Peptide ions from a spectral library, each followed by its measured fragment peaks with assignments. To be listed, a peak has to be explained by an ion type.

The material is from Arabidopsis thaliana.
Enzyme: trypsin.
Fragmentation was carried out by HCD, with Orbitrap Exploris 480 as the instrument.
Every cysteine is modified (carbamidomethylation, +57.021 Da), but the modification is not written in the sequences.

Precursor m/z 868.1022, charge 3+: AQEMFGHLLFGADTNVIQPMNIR
* m_z = 120.082; int = 16; assignment = imm. F
* m_z = 129.067; int = 2; assignment = internal GA
* m_z = 158.095; int = 2; assignment = y1-NH3
* m_z = 175.120; int = 16; assignment = y1
* m_z = 183.078; int = 8; assignment = b2-NH3
* m_z = 186.125; int = 4; assignment = internal NV-CO
* m_z = 199.072; int = 3; assignment = internal DT-H2O
* m_z = 200.104; int = 23; assignment = b2
* m_z = 214.120; int = 4; assignment = internal NV
* m_z = 216.100; int = 6; assignment = internal TN
* m_z = 217.083; int = 4; assignment = internal DT
* m_z = 242.152; int = 7; assignment = internal IQ
* m_z = 244.093; int = 4; assignment = internal GAD
* m_z = 276.137; int = 2; assignment = internal FGA
* m_z = 288.205; int = 3; assignment = y2
* m_z = 308.172; int = 3; assignment = internal GHL
* m_z = 315.674; int = 4; assignment = y5 2+
* m_z = 329.148; int = 14; assignment = b3
* m_z = 331.128; int = 5; assignment = internal DTN
* m_z = 343.145; int = 4; assignment = internal PMN
* m_z = 345.142; int = 3; assignment = internal GADT
* m_z = 385.221; int = 4; assignment = y3-NH3
* m_z = 391.163; int = 6; assignment = internal FGAD
* m_z = 402.249; int = 4; assignment = y3
* m_z = 430.197; int = 3; assignment = internal DTNV
* m_z = 455.242; int = 3; assignment = internal FGHL
* m_z = 460.188; int = 3; assignment = b4
* m_z = 516.262; int = 2; assignment = y4-NH3
* m_z = 533.292; int = 5; assignment = y4
* m_z = 613.318; int = 9; assignment = y5-NH3
* m_z = 630.343; int = 100; assignment = y5
* m_z = 700.341; int = 2; assignment = b13-H2O 2+
* m_z = 741.380; int = 12; assignment = y6-NH3
* m_z = 750.853; int = 3; assignment = b14-H2O 2+
* m_z = 758.401; int = 59; assignment = y6
* m_z = 759.859; int = 5; assignment = b14 2+
* m_z = 773.348; int = 4; assignment = a7
* m_z = 801.335; int = 11; assignment = b7
* m_z = 866.415; int = 4; assignment = b16 2+
* m_z = 871.486; int = 82; assignment = y7
* m_z = 886.431; int = 4; assignment = a8
* m_z = 914.428; int = 15; assignment = b8
* m_z = 953.538; int = 3; assignment = y8-NH3
* m_z = 970.557; int = 15; assignment = y8
* m_z = 1027.505; int = 24; assignment = b9
* m_z = 1084.600; int = 11; assignment = y9
* m_z = 1174.571; int = 16; assignment = b10
* m_z = 1185.658; int = 4; assignment = y10
* m_z = 1231.600; int = 6; assignment = b11
* m_z = 1300.692; int = 3; assignment = y11
* m_z = 1301.655; int = 3; assignment = parent 2+
* m_z = 1302.652; int = 12; assignment = b12
* m_z = 1417.672; int = 5; assignment = b13
* m_z = 1632.757; int = 6; assignment = b15
Match confidence: secure

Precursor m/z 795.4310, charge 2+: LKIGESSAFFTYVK
* m_z = 120.081; int = 4; assignment = imm. F
* m_z = 129.103; int = 100; assignment = y1-H2O
* m_z = 130.087; int = 7; assignment = y1-NH3
* m_z = 136.077; int = 10; assignment = imm. Y
* m_z = 147.114; int = 8; assignment = y1
* m_z = 242.187; int = 24; assignment = b2
* m_z = 246.184; int = 5; assignment = y2
* m_z = 337.263; int = 5; assignment = b3-H2O
* m_z = 355.271; int = 11; assignment = b3
* m_z = 409.244; int = 6; assignment = y3
* m_z = 510.299; int = 6; assignment = y4
* m_z = 657.361; int = 4; assignment = y5
* m_z = 738.904; int = 6; assignment = y13 2+
* m_z = 739.399; int = 7; assignment = y13 2+ 13C
* m_z = 804.431; int = 6; assignment = y6
* m_z = 875.471; int = 4; assignment = y7
* m_z = 1049.530; int = 5; assignment = y9
* m_z = 1235.615; int = 20; assignment = y11
* m_z = 1344.687; int = 3; assignment = b12
* m_z = 1348.688; int = 21; assignment = y12
Match confidence: secure